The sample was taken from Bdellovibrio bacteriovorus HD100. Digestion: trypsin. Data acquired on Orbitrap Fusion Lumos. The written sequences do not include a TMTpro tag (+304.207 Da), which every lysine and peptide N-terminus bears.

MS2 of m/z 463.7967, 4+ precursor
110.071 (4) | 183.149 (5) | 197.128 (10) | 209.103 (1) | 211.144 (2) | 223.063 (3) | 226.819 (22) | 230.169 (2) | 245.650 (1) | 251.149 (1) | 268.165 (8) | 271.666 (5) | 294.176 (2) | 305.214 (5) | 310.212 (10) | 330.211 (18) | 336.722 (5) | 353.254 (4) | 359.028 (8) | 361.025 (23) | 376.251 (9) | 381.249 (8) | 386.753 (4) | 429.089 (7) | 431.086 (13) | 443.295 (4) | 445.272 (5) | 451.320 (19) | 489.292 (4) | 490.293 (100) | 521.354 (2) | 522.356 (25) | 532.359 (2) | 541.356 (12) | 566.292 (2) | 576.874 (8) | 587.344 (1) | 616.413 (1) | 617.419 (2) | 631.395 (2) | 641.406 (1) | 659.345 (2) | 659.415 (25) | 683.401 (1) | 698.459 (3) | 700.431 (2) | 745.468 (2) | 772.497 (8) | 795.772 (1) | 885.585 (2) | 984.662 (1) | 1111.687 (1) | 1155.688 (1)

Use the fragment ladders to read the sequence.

Taking the precursor at m/z 463.7967 with its charge of 4+, we get a neutral mass of 1851.158 Da.

Series: y; read from: C-terminus; start: water plus a proton (19.018):
y1 451.320: +432.302 = K(+304.21)
y2 522.356: +71.036 = A
y3 659.415: +137.059 = H
y4 772.497: +113.082 = L/I
y5 885.585: +113.088 = L/I
Delta (MH+ - last y): 966.58 = an open gap

Beginning at a proton (1.007), read the b ions from the N-terminus:
b1 376.251: +375.244 = A with the terminal +304.21
b2 490.293: +114.042 = N
b3 587.344: +97.051 = P
b4 700.431: +113.087 = L/I

From b 700.431, y 885.585 and the neutral mass: 267.16 = an open gap

These steps get as far as ANPL[267.16 Da]LLHAK, leaving the gaps open. L is written for L/I.

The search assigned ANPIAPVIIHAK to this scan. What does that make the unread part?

- APV: calculated 267.158, observed 267.16
Peptide mass: 1851.159 Da (calculated).

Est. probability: 99%
Peak assignments: 451.320 (y1), 522.356 (y2), 659.415 (y3), 330.211 (y3^2), 772.497 (y4), 386.753 (y4^2), 885.585 (y5), 443.295 (y5^2), 541.356 (y7^2), 576.874 (y8^2), 376.251 (b1), 490.293 (b2), 587.344 (b3), 700.431 (b4), 641.406 (y3-H2O), 683.401 (b4-NH3), 183.149 (int(PI-CO)), 197.128 (int(PV)), 209.103 (int(HA)), 211.144 (int(PI)), 251.149 (int(IH)), 268.165 (int(APV)), 310.212 (int(PVI)), 381.249 (int(IAPV)), 631.395 (int(PVIIHA)), 110.071 (immonium H), 305.214 (tag ion)